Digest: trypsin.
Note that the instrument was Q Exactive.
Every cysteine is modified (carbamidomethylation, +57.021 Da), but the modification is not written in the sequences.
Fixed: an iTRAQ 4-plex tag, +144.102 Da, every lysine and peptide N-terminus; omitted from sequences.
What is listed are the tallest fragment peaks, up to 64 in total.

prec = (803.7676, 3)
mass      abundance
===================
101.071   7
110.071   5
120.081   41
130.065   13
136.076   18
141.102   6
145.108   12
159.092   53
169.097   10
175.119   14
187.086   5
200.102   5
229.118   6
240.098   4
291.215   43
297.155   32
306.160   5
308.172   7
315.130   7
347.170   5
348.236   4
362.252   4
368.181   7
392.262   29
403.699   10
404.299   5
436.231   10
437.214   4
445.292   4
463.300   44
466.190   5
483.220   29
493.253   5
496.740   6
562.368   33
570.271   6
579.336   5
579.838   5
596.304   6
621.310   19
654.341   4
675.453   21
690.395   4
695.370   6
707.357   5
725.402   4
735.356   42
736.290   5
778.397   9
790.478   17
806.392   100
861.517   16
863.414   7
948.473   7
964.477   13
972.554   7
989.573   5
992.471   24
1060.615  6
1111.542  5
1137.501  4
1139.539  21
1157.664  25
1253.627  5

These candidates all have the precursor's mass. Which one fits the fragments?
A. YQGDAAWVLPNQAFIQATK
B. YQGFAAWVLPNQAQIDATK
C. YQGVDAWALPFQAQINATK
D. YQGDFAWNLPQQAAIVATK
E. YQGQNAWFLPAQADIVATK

Best fit: E
b and y ion matches: 6 for A, 6 for B, 9 for C, 8 for D and 19 for E.

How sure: 99%
Fragment annotation: 101.071 -> immonium Q, 120.081 -> immonium F, 136.076 -> immonium Y, 141.102 -> internal PA-CO, 145.108 -> cleaved tag, 159.092 -> immonium W, 169.097 -> internal PA, 200.102 -> internal AQ, 229.118 -> internal DI, 291.215 -> y1+, 297.155 -> internal PAQ, 308.172 -> b1+, 315.130 -> internal QAD, 392.262 -> y2+, 436.231 -> b2+, 445.292 -> y3-H2O+, 463.300 -> y3+, 483.220 -> internal PAQAD, 493.253 -> b3+, 562.368 -> y4+, 579.336 -> y10++, 579.838 -> y10++ 13C, 596.304 -> internal PAQADI, 621.310 -> b4+, 675.453 -> y5+, 707.357 -> a5+, 735.356 -> b5+, 778.397 -> a6+, 790.478 -> y6+, 806.392 -> b6+, 861.517 -> y7+, 964.477 -> a7+, 972.554 -> y8-NH3+, 989.573 -> y8+, 992.471 -> b7+, 1060.615 -> y9+, 1111.542 -> a8+, 1139.539 -> b8+, 1157.664 -> y10+